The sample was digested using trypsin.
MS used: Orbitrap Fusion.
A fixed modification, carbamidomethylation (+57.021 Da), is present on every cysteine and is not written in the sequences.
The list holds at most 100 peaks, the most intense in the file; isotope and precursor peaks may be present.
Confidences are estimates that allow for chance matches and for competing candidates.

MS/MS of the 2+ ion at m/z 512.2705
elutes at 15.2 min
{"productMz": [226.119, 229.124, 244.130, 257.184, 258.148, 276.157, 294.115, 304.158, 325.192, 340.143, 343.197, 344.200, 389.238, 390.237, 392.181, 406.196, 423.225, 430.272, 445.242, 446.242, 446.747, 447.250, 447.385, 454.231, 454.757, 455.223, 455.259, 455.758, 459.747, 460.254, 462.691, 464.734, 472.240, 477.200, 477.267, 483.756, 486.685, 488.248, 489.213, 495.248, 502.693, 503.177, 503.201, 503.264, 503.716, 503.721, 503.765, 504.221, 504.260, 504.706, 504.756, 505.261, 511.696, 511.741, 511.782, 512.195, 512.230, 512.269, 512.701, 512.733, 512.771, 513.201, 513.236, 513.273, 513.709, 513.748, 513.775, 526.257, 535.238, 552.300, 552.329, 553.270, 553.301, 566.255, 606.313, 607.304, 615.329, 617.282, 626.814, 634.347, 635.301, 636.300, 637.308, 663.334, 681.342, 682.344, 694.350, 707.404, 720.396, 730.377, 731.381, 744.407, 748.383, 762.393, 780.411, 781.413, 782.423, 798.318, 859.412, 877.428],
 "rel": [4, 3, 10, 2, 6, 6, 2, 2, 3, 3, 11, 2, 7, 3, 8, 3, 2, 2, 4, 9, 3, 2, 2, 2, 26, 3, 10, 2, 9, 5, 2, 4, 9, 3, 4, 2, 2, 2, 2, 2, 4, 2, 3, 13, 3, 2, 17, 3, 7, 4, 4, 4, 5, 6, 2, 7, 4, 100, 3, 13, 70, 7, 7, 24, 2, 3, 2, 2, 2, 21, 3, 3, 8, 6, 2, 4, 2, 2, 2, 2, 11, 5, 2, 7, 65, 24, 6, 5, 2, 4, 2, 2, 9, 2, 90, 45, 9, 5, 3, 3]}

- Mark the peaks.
  y2 (276.157); y3 (389.238); y4 (552.300); y5 (681.342); y6 (780.411); y7²⁺ (454.757); b2 (244.130); b3 (343.197); b4 (472.240); b5 (635.301); b6 (748.383); b7 (877.428); y2-H2O (258.148); y5-H2O (663.334); y6-H2O (762.393); y7-NH3²⁺ (446.242); b2-H2O (226.119); b4-H2O (454.231); b6-H2O (730.377); b7-H2O (859.412); a5 (607.304); precursor-H2O²⁺ (503.264); precursor²⁺ (512.269); internal VEY (392.181); internal EYL (406.196); internal VEYL (505.261); internal EYLE (535.238); b3 13C (344.200); y3 13C (390.237); y7-NH3²⁺ 13C (446.747); y7-NH3²⁺ 13C2 (447.250); y7²⁺ 13C (455.259); y7²⁺ 13C2 (455.758); precursor²⁺ 13C (512.771); precursor²⁺ 13C2 (513.273); precursor²⁺ 13C3 (513.775); y4 13C (553.301); b5 13C (636.300); b5 13C2 (637.308); y5 13C (682.344); b6-H2O 13C (731.381); y6 13C (781.413); y6 13C2 (782.423)

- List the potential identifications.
  1. DKVEYLEK (confident)